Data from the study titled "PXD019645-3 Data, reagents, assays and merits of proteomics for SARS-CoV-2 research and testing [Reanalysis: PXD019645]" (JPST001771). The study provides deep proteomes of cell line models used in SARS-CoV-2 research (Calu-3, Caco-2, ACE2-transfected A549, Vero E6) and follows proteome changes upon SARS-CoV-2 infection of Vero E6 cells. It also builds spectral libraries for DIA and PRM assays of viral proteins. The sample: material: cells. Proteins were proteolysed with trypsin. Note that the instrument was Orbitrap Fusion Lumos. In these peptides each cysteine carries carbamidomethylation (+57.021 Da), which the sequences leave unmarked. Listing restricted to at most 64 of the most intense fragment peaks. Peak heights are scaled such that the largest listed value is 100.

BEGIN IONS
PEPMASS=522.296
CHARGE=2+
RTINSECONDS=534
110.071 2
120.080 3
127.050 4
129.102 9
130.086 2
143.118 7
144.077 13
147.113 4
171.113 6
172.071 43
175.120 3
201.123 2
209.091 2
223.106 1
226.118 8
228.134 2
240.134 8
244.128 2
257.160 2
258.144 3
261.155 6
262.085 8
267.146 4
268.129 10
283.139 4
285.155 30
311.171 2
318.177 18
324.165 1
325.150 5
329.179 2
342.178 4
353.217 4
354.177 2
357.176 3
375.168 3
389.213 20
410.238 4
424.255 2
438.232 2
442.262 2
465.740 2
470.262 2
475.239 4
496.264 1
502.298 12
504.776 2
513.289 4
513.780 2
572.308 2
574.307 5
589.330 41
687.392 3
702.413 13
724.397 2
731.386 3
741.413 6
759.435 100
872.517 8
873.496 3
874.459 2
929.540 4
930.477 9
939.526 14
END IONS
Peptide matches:
1) NGLGLSLAGNK (0.99)
Mods: none
Monoisotopic mass: 1042.5771 Da
Bond coverage: 10 of 10
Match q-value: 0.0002
Measured neutral mass: 1042.577 Da
Ions assigned: 129.102 is y1-H2O, 130.086 is y1-NH3, 143.118 is int(GL-CO), 144.077 is a2, 147.113 is y1, 171.113 is int(GL), 172.071 is b2, 201.123 is int(LS), 228.134 is int(GLG), 240.134 is int(GLS-H2O), 244.128 is y2-NH3, 257.160 is a3, 258.144 is int(GLS), 261.155 is y2, 267.146 is b3-H2O, 268.129 is b3-NH3, 285.155 is b3, 318.177 is y3, 324.165 is b4-H2O, 325.150 is b4-NH3, 329.179 is int(SLAG), 342.178 is b4, 389.213 is y4, 438.232 is b5-NH3, 502.298 is y5, 513.289 is p-H2O(2+), 513.780 is p-NH3(2+), 572.308 is y6-NH3, 589.330 is y6, 702.413 is y7, 759.435 is y8, 872.517 is y9, 929.540 is y10